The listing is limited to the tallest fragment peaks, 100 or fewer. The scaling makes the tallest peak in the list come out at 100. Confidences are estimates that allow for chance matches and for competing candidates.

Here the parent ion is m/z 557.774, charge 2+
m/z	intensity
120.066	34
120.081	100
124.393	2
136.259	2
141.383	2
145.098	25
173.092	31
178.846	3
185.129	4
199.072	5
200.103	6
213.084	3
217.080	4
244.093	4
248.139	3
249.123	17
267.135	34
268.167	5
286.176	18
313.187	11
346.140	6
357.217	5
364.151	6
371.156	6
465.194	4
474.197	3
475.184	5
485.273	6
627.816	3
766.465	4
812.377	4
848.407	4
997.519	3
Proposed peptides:
1) TALAQFSEFT (0.99)
Mods: none | Formula: C51H75N11O17 | Monoisotopic mass: 1113.5342 Da | Protein: Armadillo repeat-containing protein 8 (LOC113498001, A0A7E5VZA4) | Precursor neutral mass: 1113.533 Da | Residues the ladder does not order: T1-A2, F6-E8
Explained peaks: 120.081 = Imm-F, 267.135 = y2, 120.066 = y1, 173.092 = b2, 145.098 = a2, 286.176 = b3, 249.123 = y2-H2O, 313.187 = internal LAQ, 364.151 = internal FSE, 485.273 = b5, 200.103 = internal AQ, 346.140 = internal FSE-H2O, 268.167 = b3-H2O, 357.217 = b4, 465.194 = y4-H2O, 185.129 = internal AL, 848.407 = b8

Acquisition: The study covers Spodoptera frugiperda and Trichoplusia ni. Recorded for this sample: strain: High Five; material: cells; extract: tryptic peptides, high pH reversed-phase prefractionated; method: MaxQuant Andromeda peak list, HCD FTMS. The proteins were cleaved with trypsin. The software merged each recognised isotope cluster into one peak at charge 1.